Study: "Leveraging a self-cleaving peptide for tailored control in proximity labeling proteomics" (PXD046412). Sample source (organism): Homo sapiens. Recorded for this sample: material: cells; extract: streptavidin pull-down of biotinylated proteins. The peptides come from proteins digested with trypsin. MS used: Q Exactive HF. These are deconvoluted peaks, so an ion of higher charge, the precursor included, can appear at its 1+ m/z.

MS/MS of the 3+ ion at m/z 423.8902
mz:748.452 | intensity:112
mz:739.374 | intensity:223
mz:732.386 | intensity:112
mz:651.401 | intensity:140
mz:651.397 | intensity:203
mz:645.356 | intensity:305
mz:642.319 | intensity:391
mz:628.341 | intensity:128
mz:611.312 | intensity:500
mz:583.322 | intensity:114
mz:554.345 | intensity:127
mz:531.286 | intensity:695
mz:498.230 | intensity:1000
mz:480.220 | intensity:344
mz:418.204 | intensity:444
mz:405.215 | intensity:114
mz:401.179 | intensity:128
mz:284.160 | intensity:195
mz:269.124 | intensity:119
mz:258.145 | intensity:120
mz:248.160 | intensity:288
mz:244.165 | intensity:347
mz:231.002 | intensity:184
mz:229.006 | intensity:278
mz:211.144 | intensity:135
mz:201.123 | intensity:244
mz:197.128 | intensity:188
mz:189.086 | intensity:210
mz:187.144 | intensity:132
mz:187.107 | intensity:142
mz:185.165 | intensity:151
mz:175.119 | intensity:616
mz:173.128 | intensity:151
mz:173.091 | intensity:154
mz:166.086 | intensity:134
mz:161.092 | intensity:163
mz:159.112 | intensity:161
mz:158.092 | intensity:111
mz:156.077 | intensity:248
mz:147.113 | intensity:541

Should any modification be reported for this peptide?
No, none.

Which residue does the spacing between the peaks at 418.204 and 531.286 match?
A gap of 113.082 fits leucine or isoleucine (L/I), residue mass 113.084.

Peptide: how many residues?
Residue count: 10.

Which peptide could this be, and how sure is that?
ERPDLQLQDR (0.99)

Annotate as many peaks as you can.
158.092 y1-NH3, 175.119 y1, 269.124 b2-NH3, 401.179 y3-NH3, 418.204 y3, 480.220 b4-H2O, 498.230 b4, 531.286 y4, 583.322 a5, 611.312 b5, 642.319 y5-NH3, 739.374 b6

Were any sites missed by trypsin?
Zero.

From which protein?
General transcription factor 3C polypeptide 1 (GTF3C1, Q12789), residues 65 to 74.

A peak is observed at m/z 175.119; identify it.
The peak at m/z 175.119 belongs to y1, i.e. the last residue (R), charge 1+.